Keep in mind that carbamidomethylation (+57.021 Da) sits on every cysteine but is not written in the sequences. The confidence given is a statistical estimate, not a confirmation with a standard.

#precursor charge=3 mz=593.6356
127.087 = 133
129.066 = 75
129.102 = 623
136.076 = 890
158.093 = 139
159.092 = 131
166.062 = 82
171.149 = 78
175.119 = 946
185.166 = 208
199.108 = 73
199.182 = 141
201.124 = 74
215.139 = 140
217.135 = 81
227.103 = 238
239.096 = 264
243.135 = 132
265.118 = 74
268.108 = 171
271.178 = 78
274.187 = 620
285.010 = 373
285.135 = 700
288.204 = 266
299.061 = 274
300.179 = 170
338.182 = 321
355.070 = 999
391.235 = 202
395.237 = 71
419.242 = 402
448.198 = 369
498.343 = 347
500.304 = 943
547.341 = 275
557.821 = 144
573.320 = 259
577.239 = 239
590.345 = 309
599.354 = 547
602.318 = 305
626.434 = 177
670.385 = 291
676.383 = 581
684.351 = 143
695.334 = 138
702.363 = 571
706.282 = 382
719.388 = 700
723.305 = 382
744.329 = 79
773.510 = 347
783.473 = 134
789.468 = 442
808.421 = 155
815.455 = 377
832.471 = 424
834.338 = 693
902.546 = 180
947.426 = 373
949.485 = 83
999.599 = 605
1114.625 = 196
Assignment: FHYEEQLLEK(carb)MIR (prob. 0.90)
Precursor mass error: +1.6 ppm
Intensity explained: 38%
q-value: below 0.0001
Measured neutral mass: 1777.885 Da
Fragment ions:
136.076 → immonium Y
158.093 → y1-17
175.119 → y1
271.178 → y2-17
285.135 → b2
288.204 → y2
419.242 → y3
448.198 → b3
573.320 → y4-17
577.239 → b4
590.345 → y4
702.363 → y5-17
706.282 → b5
719.388 → y5
832.471 → y6
834.338 → b6
947.426 → b7

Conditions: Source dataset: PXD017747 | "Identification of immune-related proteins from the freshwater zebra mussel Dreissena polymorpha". The origin of the sample is Dreissena polymorpha. For digestion, trypsin was used. These spectra were measured on Q Exactive HF.